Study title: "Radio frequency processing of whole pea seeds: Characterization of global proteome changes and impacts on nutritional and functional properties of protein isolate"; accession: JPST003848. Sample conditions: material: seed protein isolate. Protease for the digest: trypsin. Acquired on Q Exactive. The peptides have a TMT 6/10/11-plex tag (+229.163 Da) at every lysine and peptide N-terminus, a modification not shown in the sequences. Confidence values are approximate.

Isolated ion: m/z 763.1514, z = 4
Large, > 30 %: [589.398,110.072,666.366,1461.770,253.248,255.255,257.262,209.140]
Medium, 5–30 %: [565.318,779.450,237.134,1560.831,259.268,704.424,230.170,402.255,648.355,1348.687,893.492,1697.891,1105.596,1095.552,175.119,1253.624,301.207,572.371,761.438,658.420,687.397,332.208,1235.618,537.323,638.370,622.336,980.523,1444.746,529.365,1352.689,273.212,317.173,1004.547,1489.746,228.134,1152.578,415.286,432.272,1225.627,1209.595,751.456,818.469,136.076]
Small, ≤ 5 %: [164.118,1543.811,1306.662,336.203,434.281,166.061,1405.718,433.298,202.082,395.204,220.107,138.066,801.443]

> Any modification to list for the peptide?
Yes, as follows: deamidation on N20.

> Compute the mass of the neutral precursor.
3048.576 Da; that is (m/z − 1.00728) times 4.

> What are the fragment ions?
175.119 [y(1) +R] | 589.398 [y(3) +GK] | 704.424 [y(4) +N[+0.9840]] | 818.469 [y(5) +N] | 1004.547 [y(6) +W] | 1105.596 [y(7) +T] | 1348.687 [y(9) +NE] | 1461.770 [y(10) +L] | 1560.831 [y(11) +V] | 1697.891 [y(12) +H] | 301.207 [b(1) +A] | 402.255 [b(2) +T] | 565.318 [b(3) +Y] | 666.366 [b(4) +T] | 779.450 [b(5) +L] | 893.492 [b(6) +N] | 980.523 [b(7) +S] | 1095.552 [b(8) +D] | 1152.578 [b(9) +G] | 1253.624 [b(10) +T] | 1352.689 [b(11) +V] | 1489.746 [b(12) +H] | 572.371 [y(3)-NH3] | 687.397 [y(4)-NH3] | 801.443 [y(5)-NH3] | 1444.746 [y(10)-NH3] | 1543.811 [y(11)-NH3] | 648.355 [b(4)-H2O] | 761.438 [b(5)-H2O] | 1235.618 [b(10)-H2O] | 273.212 [a(1)] | 537.323 [a(3)] | 638.370 [a(4)] | 751.456 [a(5)] | 1225.627 [a(10)] | 202.082 [int NS] | 209.140 [int VH-CO] | 228.134 [int LN] | 237.134 [int VH] | 336.203 [int VHV] | 395.204 [int GTVH] | 415.286 [int GK] | 110.072 [H immonium] | 136.076 [Y immonium] | 230.170 [intact tag]

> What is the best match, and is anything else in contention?
ATYTLNSDGTVHVLNETWNN[+0.9840]GKR, 0.99

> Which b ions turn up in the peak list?
b1, b2, b3, b4, b5, b6, b7, b8, b9, b10, b11 and b12.

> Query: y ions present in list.
y1, y3, y4, y5, y6, y7, y9, y10, y11 and y12.

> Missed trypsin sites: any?
After K22; 1 in total.